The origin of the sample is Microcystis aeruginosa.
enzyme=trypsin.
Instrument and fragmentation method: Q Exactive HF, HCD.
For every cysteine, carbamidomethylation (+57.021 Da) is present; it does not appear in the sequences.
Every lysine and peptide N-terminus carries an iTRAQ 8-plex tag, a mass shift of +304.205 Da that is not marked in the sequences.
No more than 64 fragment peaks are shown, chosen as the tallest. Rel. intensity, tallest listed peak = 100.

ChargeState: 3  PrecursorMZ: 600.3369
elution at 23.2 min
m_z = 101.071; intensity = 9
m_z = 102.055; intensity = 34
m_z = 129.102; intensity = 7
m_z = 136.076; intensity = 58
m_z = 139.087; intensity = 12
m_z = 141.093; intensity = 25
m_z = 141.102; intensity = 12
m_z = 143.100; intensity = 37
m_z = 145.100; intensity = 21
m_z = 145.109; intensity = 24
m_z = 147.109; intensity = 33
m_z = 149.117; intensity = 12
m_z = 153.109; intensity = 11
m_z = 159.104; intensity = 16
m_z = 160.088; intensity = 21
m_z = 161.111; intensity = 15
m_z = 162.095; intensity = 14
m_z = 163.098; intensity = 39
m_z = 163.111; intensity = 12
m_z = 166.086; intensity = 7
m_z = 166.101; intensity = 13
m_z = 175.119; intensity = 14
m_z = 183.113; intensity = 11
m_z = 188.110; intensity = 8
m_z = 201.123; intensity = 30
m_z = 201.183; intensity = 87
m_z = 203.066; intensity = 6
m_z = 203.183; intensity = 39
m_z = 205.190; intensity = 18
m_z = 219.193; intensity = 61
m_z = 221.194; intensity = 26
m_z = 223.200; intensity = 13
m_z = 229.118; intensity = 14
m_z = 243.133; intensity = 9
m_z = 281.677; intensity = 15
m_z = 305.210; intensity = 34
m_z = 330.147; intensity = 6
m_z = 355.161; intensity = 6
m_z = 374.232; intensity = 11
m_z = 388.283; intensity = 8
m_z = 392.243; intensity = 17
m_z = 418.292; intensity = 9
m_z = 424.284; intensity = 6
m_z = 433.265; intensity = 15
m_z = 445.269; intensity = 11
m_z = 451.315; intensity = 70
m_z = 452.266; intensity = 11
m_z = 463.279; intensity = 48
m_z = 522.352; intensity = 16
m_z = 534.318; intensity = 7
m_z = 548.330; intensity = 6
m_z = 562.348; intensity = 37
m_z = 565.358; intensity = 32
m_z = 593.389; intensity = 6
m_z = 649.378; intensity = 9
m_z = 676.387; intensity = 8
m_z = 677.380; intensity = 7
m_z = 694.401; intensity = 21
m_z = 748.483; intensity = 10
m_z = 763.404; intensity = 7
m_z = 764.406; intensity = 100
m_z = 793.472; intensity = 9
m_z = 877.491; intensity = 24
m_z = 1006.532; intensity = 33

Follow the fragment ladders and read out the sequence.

In neutral form, the 3+ precursor at m/z 600.3369 has a mass of 1797.989 Da.

With water plus a proton (19.018) as the starting point, the y ladder from the C-terminus reads:
y1 451.315: +432.297 = K(+304.21)
y2 565.358: +114.043 = N
y3 694.401: +129.043 = E
y4 793.472: +99.071 = V
Step from the last y ion to MH+: 1005.52 = an unassigned stretch

Here is the b series, read from the N-terminus and starting from a proton (1.007):
b1 392.243: +391.236 = S with the terminal +304.21
b2 463.279: +71.036 = A
b3 562.348: +99.069 = V
b4 649.378: +87.030 = S
b5 764.406: +115.028 = D
b6 877.491: +113.085 = L/I
b7 1006.532: +129.041 = E

The matched peptide is SAVSDLEVENK, calculated mass 1797.993 Da. The steps do not tell L from I, so the letters chosen there are not shown by the ladders.

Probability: 99%
Peak labels: 451.315 y1 +K; 565.358 y2 +N; 694.401 y3 +E; 793.472 y4 +V; 392.243 b1 +S; 463.279 b2 +A; 562.348 b3 +V; 649.378 b4 +S; 764.406 b5 +D; 877.491 b6 +L; 1006.532 b7 +E; 548.330 y2-NH3; 676.387 y3-H2O; 677.380 y3-NH3; 445.269 b2-H2O; 102.055 immonium E; 305.210 tag ion